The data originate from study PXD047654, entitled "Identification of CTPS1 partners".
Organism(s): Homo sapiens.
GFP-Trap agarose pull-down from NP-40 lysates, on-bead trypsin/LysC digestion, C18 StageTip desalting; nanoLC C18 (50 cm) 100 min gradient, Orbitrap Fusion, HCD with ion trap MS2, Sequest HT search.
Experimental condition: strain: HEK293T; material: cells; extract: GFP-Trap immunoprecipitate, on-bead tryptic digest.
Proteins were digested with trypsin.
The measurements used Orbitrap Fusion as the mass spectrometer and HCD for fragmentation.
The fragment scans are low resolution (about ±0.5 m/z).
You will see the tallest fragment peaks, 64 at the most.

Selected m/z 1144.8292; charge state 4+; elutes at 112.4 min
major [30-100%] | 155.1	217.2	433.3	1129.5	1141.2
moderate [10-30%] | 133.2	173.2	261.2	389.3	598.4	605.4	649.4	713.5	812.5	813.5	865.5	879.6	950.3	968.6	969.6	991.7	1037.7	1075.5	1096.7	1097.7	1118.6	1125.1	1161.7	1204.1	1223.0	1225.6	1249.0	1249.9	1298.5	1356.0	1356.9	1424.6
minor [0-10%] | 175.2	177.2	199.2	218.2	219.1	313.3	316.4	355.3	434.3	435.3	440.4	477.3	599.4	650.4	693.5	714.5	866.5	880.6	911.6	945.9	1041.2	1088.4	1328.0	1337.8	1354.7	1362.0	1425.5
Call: unknown